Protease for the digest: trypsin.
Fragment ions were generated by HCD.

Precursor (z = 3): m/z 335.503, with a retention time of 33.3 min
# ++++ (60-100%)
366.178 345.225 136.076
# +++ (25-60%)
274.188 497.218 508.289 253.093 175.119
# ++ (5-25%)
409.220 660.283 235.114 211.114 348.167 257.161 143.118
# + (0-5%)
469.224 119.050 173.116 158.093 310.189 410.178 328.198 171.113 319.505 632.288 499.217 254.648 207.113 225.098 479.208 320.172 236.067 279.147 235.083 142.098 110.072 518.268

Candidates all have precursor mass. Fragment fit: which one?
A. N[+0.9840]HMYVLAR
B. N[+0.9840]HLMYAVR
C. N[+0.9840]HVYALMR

B, peptide N[+0.9840]HLMYAVR.

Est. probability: 99%
Peak assignments: {"b3+": 366.18, "y3+": 345.23, "immonium Y": 136.08, "y2+": 274.19, "b4+": 497.22, "y4+": 508.29, "b2+": 253.09, "y1+": 175.12, "b5+": 660.28, "b3-H2O+": 348.17, "y2-NH3+": 257.16, "AV-CO internal": 143.12, "a4+": 469.22, "y3++": 173.12, "y1-NH3+": 158.09, "y3-NH3+": 328.20, "AV internal": 171.11, "a5+": 632.29, "y4++": 254.65, "a2+": 225.10, "b4-H2O+": 479.21, "b2-NH3+": 236.07, "b2-H2O+": 235.08, "immonium H": 110.07}